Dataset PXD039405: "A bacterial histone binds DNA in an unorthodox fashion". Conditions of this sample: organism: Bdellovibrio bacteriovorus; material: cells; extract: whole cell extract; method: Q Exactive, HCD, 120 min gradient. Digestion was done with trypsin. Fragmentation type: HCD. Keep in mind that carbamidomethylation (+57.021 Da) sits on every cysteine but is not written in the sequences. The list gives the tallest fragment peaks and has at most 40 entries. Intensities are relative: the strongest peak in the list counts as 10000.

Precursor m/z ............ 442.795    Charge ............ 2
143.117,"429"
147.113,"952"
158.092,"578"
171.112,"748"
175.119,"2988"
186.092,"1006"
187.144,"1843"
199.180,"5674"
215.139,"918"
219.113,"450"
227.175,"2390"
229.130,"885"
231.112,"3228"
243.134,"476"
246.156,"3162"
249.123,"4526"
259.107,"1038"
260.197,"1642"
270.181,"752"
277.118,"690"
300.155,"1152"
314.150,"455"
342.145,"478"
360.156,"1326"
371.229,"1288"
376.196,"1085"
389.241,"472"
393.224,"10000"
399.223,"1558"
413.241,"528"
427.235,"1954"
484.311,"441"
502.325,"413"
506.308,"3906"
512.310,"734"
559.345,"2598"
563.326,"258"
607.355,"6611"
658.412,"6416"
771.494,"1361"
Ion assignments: y1 = 147.113, y2 = 260.197, y3 = 389.241, y4 = 502.325, y5 = 559.345, y6 = 658.412, y7 = 771.494, b2 = 227.175, y3-H2O = 371.229, y4-H2O = 484.311, a2 = 199.180, internal LVG = 270.181, internal GLE = 300.155, internal VGLE = 399.223, internal GLEL = 413.241
Putative peptide: LLVGLELK 99%
Chemical formula: C42H77N9O11; Calculated monoisotopic mass: 883.5743 Da; Protein match: tRNA (guanine-N(7)-)-methyltransferase (trmB, Q6MQU0); Location: 60-67; Protein's organism: Bdellovibrio bacteriovorus; Measured neutral mass: 883.575 Da